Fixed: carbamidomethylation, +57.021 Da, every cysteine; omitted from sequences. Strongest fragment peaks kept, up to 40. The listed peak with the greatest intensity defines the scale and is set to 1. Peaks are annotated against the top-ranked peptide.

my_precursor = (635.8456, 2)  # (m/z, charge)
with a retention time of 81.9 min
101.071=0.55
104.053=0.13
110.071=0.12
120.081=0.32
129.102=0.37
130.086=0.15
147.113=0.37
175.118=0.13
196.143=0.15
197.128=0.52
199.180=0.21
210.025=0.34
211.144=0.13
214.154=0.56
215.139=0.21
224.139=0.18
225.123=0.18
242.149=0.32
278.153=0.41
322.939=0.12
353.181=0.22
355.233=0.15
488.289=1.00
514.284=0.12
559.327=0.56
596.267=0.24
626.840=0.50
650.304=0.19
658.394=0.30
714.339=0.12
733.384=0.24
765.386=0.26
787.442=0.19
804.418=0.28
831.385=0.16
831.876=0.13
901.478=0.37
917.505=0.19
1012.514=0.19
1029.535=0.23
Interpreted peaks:
mz,ion
147.113,y1+
278.153,y2+
488.289,y4+
559.327,y5+
658.394,y6+
787.442,y7+
901.478,y8+
1029.535,y9+
242.149,b2+
129.102,y1-H2O+
130.086,y1-NH3+
1012.514,y9-NH3+
224.139,b2-H2O+
225.123,b2-NH3+
353.181,b3-NH3+
596.267,b5-NH3+
765.386,b7-H2O+
101.071,a1+
214.154,a2+
626.840,prec-H2O++
211.144,internal-PI
104.053,immonium M
Top candidate: QLQNEVAPIMK
Estimated confidence: 99%
Modified residues: none
Calculated monoisotopic mass: 1269.6751 Da
Organism: Drosophila melanogaster
Observed mass: 1269.677 Da
Residues the ladder does not order: Q1-L2, P8-I9

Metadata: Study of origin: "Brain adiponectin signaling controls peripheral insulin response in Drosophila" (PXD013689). The sample comes from Drosophila melanogaster. Recorded for this sample: material: whole larvae lysate; extract: anti-Myc immunoprecipitation. Proteins were subjected to digestion with trypsin. MS/MS acquired on Q Exactive.